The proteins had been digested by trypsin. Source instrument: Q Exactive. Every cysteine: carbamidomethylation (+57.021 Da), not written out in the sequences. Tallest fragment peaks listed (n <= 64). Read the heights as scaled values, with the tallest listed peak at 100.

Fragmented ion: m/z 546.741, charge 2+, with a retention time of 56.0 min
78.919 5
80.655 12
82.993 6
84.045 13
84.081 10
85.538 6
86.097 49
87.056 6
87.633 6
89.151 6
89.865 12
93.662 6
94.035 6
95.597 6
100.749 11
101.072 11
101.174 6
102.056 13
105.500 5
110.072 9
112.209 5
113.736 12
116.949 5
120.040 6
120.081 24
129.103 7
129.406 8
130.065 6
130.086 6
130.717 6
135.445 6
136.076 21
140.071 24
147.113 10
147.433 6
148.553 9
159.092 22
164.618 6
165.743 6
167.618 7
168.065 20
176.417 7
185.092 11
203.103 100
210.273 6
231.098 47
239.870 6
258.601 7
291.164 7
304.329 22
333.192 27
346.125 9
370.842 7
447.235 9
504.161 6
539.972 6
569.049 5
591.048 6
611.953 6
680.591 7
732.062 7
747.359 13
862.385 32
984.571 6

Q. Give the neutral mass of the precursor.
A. The neutral mass is 1091.467 Da, from (m/z − 1.00728) × 2.

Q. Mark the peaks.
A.
84.045  immonium E-H2O
84.081  immonium K-NH3
87.056  immonium N
102.056  immonium E
129.103  y1-H2O
130.086  y1-NH3
147.113  y1
159.092  immonium W
203.103  a2
231.098  b2
333.192  y2
346.125  b3
447.235  y3
747.359  y6
862.385  y7

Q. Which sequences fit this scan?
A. TEDGGWNWK
P(correct): 99%
Competing matches: none in contention